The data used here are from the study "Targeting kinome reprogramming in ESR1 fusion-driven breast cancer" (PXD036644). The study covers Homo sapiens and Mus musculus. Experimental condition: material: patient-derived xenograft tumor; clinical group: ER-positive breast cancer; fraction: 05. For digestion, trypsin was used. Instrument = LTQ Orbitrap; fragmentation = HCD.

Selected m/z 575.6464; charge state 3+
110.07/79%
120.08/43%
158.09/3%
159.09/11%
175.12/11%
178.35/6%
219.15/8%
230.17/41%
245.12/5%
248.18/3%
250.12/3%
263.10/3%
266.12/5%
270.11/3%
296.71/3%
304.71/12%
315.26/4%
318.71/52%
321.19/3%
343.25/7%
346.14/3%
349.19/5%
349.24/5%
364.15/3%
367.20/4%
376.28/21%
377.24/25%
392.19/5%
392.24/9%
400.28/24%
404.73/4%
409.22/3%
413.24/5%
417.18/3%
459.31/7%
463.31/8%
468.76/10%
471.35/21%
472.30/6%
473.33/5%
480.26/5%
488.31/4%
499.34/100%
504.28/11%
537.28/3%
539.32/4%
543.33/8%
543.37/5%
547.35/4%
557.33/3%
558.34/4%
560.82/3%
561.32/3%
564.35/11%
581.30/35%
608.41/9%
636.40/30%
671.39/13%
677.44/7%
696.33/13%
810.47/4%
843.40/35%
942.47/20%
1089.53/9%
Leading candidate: (tmt)-IGVHFVFDTAFSR
Estimated probability: 99%
Other possibilities: none found
Formula: C79[13C]4H122N19[15N]O20; Intensity explained: 69%; Bond coverage: 11 of 12; Measured neutral mass: 1723.917 Da
Peaks accounted for:
mz,ion
110.07,imm. H
120.08,imm. F
158.09,y1-NH3
175.12,y1
230.17,whole tag
245.12,y2-NH3
263.10,internal FD
315.26,a1
318.71,b4 2+
343.25,b1
346.14,internal FDT-H2O
364.15,internal FDT
392.19,y3-NH3
392.24,b5 2+
400.28,b2
409.22,y3
471.35,a3
480.26,y4
499.34,b3
581.30,y5
608.41,a4
636.40,b4
696.33,y6
843.40,y7
942.47,y8
1089.53,y9